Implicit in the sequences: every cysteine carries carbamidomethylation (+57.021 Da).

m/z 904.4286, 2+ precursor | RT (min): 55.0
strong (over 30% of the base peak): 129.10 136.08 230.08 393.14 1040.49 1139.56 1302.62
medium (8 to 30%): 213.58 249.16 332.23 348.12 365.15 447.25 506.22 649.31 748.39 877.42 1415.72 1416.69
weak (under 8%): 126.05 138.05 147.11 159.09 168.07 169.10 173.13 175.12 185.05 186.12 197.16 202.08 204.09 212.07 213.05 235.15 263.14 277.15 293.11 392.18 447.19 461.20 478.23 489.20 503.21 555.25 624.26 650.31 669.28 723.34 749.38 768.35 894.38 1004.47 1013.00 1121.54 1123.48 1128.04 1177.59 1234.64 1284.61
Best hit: DNYIYVYEVSDDGKK (90%)
PTMs: none
Calculated monoisotopic mass: 1806.8312 Da
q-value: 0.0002
Protein: Echinoderm microtubule-associated protein-like 2 (DPMN_101980, A0A9D4LKE9)
Protein positions: 656-670
Order taken from the database: D1-N2, S10-D11, G13-K14
Matched peaks:
  129.10 y1-H2O+
  136.08 Y immonium
  147.11 y1+
  186.12 int. GK
  202.08 a2+
  212.07 b2-H2O+
  213.05 b2-NH3+
  230.08 b2+
  235.15 int. YV-CO
  249.16 int. YI-CO
  263.14 int. YV
  277.15 int. YI
  293.11 int. YE
  332.23 y3+
  365.15 a3+
  392.18 int. VYE
  393.14 b3+
  447.25 y4+
  478.23 a4+
  489.20 b4-NH3+
  506.22 b4+
  649.31 y6+
  669.28 b5+
  748.39 y7+
  768.35 b6+
  877.42 y8+
  1040.49 y9+
  1121.54 y10-H2O+
  1139.56 y10+
  1284.61 y11-H2O+
  1302.62 y11+
  1415.72 y12+

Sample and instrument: Organism of origin: Dreissena polymorpha. Digest: trypsin. Mass spectrometer: Q Exactive.